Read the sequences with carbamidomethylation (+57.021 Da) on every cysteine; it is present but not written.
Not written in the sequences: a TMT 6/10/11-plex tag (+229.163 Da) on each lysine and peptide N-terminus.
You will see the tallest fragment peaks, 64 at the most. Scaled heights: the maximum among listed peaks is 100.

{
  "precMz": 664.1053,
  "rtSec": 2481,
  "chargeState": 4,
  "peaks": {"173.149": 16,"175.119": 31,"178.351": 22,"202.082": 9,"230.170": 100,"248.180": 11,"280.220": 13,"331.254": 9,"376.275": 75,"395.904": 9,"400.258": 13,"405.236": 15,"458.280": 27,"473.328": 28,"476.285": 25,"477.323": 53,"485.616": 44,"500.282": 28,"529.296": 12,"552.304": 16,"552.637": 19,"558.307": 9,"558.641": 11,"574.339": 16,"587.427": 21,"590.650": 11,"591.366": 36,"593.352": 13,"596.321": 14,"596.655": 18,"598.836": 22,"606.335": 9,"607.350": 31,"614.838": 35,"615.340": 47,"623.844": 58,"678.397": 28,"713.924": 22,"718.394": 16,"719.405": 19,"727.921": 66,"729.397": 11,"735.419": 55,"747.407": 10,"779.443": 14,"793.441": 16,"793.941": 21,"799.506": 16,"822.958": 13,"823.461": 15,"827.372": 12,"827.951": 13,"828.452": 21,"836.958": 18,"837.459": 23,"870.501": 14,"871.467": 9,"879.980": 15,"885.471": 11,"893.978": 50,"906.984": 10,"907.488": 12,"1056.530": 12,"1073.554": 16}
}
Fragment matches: int(SN) 202.08 | cleaved tag 230.17 | y1 376.28 | b3 2+ 400.26 | b6 3+ 405.24 | y2 477.32 | b8 3+ 485.62 | b9 3+ 529.30 | b10 3+ 558.31 | b10 3+ iso1 558.64 | y3-NH3 574.34 | b1 587.43 | y3 591.37 | b11 3+ 596.32 | b11 3+ iso1 596.66 | b6-NH3 2+ 598.84 | b6 2+ 607.35 | y4 678.40 | y5-NH3 718.39 | b8-NH3 2+ 719.41 | b8 2+ 727.92 | y5 735.42 | b9 2+ 793.44 | b9 2+ iso1 793.94 | b3 799.51 | b10-H2O 2+ 827.95 | b10-NH3 2+ 828.45 | b10 2+ 836.96 | b10 2+ iso1 837.46 | b11-NH3 2+ 885.47 | b11 2+ 893.98
ID: KPDREEIQMSNMGSNTK isolated at M+1
Match confidence: highly likely
Elemental formula: C102[13C]12H193N28[15N]3O36S2
Monoisotopic mass: 2651.3980 Da
Explained intensity: 59%
Observed mass: 2652.392 Da (M+1 peak)
Order taken from the database: P2-D3, R4-E6, I7-Q8

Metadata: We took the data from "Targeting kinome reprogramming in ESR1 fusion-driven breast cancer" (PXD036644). The study's record names Homo sapiens and Mus musculus. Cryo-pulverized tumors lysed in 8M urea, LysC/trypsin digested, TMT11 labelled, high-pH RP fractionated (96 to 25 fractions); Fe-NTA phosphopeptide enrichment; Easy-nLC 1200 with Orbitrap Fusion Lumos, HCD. The sample: material: patient-derived xenograft tumor; clinical group: ER-positive breast cancer; fraction: 04. Protease: trypsin. Fragmentation: HCD.